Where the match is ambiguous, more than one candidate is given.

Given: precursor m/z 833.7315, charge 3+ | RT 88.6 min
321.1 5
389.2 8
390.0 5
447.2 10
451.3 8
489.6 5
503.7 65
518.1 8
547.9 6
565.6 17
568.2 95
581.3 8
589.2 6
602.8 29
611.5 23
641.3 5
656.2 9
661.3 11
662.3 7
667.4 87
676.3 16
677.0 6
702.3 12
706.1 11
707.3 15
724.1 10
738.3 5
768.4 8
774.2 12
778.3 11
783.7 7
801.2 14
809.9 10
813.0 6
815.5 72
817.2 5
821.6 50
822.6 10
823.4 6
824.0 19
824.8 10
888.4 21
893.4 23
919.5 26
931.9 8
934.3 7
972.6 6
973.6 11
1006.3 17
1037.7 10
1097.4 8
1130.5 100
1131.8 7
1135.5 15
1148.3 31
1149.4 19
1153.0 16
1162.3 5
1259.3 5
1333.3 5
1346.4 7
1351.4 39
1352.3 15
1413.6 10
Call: [TMTpro]-SDTVADIESEPVVESTETEGT
Est. probability: 0.90
Not ruled out: n/a
Theoretical neutral mass: 2498.1720 Da
Precursor error: +0.3 ppm
Cleavages seen: 12 of 20
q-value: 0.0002
From protein: SR-related and CTD-associated factor 8 (SCAF8, Q9UPN6)
Position in protein: 1251-1271
Order taken from the database: S1-V4, S9-E10, P11-V12, T16-T18, G20-T21
Labelled peaks: 447.2 is b6++; 503.7 is b7++; 518.1 is y5-H2O; 568.2 is b8++; 667.4 is b10-H2O++; 676.3 is b10++; 706.1 is y7-H2O; 707.3 is b4; 724.1 is y7; 738.3 is y14-H2O++; 774.2 is b12++; 778.3 is b5; 824.0 is b13++; 888.4 is b14++; 893.4 is b6; 931.9 is b15++; 934.3 is y9-H2O; 973.6 is b16-H2O++; 1006.3 is b7; 1097.4 is b18++; 1135.5 is b8; 1148.3 is y11; 1149.4 is y11 13C; 1153.0 is b19-H2O++; 1162.3 is b19++; 1346.4 is y13-H2O; 1351.4 is b10; 1352.3 is b10 13C

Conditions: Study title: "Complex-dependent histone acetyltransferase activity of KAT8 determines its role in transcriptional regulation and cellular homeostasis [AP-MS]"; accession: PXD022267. The sample was obtained from Homo sapiens. Conditions of this sample: strain: THP-1; material: cells, anti-FLAG immunoprecipitate; treatment: anti-FLAG pull-down; mixed bait: parental, FLAG-KANSL2, FLAG-KANSL3, FLAG-KAT8. Enzymatic digestion was performed using trypsin. The mass spectrometer used was Orbitrap Fusion Lumos, with CID as the fragmentation method. The fragment scans are low resolution (about ±0.5 m/z).